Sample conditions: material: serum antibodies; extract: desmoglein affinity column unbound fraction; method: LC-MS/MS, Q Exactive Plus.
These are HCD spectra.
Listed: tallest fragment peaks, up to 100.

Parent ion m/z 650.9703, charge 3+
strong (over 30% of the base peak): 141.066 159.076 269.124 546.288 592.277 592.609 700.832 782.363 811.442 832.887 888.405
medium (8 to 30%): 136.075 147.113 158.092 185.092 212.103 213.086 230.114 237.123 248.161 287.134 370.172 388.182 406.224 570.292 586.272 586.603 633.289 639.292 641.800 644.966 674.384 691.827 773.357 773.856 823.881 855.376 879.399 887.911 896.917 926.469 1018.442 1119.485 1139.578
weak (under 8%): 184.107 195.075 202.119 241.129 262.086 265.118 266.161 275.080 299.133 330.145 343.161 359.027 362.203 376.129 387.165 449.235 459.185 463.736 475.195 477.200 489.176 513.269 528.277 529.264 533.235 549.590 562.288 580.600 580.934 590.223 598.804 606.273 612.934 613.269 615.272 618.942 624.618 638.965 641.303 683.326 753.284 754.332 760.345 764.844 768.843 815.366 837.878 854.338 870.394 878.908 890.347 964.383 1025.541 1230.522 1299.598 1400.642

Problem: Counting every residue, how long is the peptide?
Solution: 17 amino acid residues.

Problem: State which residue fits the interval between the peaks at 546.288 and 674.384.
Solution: gap=128.096; residue=lysine (K); residue mass=128.095

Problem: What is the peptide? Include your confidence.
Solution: GTQTYTC[Carbamidomethyl]NVN[Deamidated]HKPSNTK - secure

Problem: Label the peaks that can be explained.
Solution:
mz,ion
147.113,y1
248.161,y2
362.203,y3
449.235,y4
546.288,y5
674.384,y6
811.442,y7
406.224,y7++
926.469,y8
463.736,y8++
1025.541,y9
513.269,y9++
1139.578,y10
570.292,y10++
1299.598,y11
700.832,y12++
782.363,y13++
832.887,y14++
896.917,y15++
159.076,b2
287.134,b3
388.182,b4
528.277,y5-H2O
529.264,y5-NH3
641.303,y11-H2O++
641.800,y11-NH3++
691.827,y12-H2O++
773.357,y13-H2O++
773.856,y13-NH3++
823.881,y14-H2O++
887.911,y15-H2O++
888.405,y15-NH3++
141.066,b2-H2O
269.124,b3-H2O
370.172,b4-H2O
533.235,b5-H2O
644.966,prec-H2O+++
185.092,int PS
202.119,int TQ-CO
212.103,int TQ-H2O
230.114,int TQ
237.123,int TY-CO
262.086,int TC[Carbamidomethyl]
265.118,int TY
266.161,int HK
275.080,int C[Carbamidomethyl]N
299.133,int PSN
376.129,int TC[Carbamidomethyl]N
475.195,int TC[Carbamidomethyl]NV
489.176,int C[Carbamidomethyl]NVN[Deamidated]
136.075,imm Y

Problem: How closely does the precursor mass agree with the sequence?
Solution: We calculate m/z 650.9707, so the error is -0.5 ppm.